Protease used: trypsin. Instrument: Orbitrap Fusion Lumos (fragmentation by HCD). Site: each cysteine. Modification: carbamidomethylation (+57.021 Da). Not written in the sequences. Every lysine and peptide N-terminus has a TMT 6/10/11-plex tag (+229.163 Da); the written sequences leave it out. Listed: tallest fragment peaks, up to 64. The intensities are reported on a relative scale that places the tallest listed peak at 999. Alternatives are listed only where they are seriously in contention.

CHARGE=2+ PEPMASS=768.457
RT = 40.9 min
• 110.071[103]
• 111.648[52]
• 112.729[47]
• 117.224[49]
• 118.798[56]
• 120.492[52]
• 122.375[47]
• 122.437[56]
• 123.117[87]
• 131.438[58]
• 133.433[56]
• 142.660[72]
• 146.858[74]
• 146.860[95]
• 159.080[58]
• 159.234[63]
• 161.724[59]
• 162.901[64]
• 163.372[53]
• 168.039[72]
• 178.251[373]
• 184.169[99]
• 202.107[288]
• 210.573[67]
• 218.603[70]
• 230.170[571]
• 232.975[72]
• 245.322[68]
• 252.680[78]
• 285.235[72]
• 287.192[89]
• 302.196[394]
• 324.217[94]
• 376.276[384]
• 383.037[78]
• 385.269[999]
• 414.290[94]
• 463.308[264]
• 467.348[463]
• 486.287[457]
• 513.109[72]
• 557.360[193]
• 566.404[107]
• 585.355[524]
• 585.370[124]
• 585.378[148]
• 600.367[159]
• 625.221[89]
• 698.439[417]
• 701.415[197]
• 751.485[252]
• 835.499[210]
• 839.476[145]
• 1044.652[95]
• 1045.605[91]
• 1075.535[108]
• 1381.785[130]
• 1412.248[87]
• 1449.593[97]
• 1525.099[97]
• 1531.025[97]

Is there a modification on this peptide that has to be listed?
No.

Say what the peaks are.
376.276 [y1] | 463.308 [y2] | 600.367 [y3] | 701.415 [y4] | 287.192 [b1] | 486.287 [b4] | 585.355 [b5] | 698.439 [b6] | 835.499 [b7] | 557.360 [a5] | 110.071 [imm(H)] | 230.170 [whole tag]

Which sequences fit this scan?
GAGAVIHTHSK
Estimated confidence: 99%